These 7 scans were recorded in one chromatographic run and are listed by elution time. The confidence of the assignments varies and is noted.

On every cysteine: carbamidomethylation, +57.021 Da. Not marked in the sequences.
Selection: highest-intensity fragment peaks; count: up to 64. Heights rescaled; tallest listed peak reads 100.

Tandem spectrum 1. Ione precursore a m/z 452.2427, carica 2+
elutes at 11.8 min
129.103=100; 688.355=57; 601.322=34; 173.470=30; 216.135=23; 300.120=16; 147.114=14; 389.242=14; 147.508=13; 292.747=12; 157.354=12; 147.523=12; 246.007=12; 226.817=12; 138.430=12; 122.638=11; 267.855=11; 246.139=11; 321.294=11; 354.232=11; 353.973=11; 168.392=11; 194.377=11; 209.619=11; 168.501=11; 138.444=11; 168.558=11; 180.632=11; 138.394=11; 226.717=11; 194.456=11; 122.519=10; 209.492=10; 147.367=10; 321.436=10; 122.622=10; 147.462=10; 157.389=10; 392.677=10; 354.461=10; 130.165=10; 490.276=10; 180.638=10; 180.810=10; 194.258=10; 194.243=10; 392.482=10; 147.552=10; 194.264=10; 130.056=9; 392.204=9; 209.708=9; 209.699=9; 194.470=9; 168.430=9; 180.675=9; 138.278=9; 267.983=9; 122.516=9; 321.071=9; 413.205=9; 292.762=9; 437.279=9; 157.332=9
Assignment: SKSPDLEK
Confidence: 45%
Fragment ions:
ion	m/z
y1	147.11
y3	389.24
y5	601.32
y6	688.36
b2	216.14
y1-H2O	129.10

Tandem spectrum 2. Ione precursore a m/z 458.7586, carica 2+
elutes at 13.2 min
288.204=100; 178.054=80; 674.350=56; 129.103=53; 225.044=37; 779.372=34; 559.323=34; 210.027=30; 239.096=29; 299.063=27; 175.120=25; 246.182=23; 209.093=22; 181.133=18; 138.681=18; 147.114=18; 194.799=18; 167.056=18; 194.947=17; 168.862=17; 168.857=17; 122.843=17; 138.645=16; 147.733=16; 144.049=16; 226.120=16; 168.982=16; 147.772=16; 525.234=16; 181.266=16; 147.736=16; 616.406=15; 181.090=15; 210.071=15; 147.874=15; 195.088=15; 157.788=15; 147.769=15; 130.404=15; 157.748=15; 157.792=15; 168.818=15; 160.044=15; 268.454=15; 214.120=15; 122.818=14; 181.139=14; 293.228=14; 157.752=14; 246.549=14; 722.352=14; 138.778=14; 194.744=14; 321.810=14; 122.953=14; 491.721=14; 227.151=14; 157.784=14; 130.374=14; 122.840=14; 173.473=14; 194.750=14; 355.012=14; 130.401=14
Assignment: unassigned

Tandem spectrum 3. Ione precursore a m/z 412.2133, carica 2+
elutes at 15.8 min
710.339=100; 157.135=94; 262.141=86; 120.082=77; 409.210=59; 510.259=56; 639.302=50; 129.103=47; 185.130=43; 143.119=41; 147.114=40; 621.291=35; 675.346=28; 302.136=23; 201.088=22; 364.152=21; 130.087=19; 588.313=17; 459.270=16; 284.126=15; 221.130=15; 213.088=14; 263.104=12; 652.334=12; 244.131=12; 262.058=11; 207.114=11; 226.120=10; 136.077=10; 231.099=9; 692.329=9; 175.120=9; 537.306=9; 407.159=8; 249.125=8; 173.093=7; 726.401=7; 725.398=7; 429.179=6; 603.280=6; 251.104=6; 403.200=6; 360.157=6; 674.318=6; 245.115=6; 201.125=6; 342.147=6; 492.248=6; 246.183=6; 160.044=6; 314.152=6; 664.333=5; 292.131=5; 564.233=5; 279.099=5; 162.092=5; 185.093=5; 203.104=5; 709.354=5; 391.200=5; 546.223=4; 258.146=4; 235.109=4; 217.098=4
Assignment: LAETFDK
Confidence: 98%
Bonds covered: 6 of 6
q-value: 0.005
Fragment ions:
ion	m/z
y1	147.11
y2	262.14
y3	409.21
y4	510.26
y5	639.30
y6	710.34
b2	185.13
y1-H2O	129.10
y1-NH3	130.09
y2-H2O	244.13
y2-NH3	245.12
y3-H2O	391.20
y4-H2O	492.25
y5-H2O	621.29
y6-H2O	692.33
a2	157.14
int(AE-CO)	173.09
int(AE)	201.09
int(ET-CO)	203.10
int(ET-H2O)	213.09
int(TF-CO)	221.13
int(ET)	231.10
int(FD-CO)	235.11
int(TF)	249.13
int(FD)	263.10
int(AET-H2O)	284.13
int(AET)	302.14
int(TFD)	364.15
imm(F)	120.08

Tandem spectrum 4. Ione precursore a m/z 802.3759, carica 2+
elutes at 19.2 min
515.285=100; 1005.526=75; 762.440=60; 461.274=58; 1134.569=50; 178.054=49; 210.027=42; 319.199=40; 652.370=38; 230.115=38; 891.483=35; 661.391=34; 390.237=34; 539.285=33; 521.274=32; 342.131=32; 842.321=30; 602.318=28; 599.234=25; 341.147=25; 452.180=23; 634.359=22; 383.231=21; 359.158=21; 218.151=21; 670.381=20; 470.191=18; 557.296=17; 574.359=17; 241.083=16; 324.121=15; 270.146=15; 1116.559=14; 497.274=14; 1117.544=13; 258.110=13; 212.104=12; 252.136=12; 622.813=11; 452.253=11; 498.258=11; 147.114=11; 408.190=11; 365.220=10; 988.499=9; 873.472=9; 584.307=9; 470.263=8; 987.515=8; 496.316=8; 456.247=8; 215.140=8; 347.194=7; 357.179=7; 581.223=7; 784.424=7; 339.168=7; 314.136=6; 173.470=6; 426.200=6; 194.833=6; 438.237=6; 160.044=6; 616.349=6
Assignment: unassigned

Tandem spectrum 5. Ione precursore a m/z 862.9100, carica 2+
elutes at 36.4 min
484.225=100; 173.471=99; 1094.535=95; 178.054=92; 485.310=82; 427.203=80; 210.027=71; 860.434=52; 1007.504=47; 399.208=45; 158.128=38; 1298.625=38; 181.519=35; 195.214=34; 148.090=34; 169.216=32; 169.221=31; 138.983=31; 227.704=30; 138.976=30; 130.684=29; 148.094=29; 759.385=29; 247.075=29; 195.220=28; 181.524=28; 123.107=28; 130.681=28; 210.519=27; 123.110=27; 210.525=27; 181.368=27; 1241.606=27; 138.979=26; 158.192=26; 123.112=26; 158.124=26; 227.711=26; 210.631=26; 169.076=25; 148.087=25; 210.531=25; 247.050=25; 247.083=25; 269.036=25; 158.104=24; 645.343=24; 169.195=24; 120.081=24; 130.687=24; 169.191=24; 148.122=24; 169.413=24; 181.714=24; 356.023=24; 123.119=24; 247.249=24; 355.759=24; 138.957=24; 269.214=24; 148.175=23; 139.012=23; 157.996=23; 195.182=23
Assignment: not identified

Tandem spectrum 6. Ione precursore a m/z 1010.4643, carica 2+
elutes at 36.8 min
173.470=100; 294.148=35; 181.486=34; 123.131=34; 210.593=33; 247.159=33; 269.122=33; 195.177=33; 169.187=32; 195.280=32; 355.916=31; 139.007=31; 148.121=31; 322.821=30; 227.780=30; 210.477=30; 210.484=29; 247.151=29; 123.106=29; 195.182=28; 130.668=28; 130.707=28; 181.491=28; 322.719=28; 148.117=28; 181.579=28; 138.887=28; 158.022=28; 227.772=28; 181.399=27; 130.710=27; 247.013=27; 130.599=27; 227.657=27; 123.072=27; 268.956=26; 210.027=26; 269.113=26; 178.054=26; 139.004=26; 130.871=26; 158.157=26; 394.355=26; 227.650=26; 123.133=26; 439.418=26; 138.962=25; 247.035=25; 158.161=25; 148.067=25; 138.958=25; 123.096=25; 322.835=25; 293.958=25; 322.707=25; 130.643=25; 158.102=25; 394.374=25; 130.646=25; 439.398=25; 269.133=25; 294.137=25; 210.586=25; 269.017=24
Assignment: unidentified

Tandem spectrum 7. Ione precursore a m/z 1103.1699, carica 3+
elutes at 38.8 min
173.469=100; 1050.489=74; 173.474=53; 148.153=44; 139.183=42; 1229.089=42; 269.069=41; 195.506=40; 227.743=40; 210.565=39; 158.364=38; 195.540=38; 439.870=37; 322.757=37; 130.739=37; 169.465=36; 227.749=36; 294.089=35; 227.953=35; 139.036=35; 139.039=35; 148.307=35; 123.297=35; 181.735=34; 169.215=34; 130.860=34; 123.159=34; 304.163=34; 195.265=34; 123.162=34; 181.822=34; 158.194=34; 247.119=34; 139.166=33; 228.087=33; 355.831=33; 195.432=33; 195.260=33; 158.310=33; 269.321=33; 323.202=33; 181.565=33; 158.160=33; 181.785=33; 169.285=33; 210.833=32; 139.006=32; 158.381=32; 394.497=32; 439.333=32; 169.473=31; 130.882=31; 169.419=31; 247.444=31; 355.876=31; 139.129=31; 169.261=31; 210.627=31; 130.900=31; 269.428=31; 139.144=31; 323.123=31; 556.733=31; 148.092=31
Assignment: SGDYAEDLAASMLASTLGIEFDPEKNYDER
Confidence: 60%
Fragment ions:
ion	m/z
y2	304.16
y8	1050.49
y22^2	1229.09

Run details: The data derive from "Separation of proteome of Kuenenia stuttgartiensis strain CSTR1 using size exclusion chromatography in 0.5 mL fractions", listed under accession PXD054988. The material is from Candidatus Kuenenia stuttgartensis. Digested with trypsin. The fragmentation method was HCD, and the measurements were made on Orbitrap Fusion.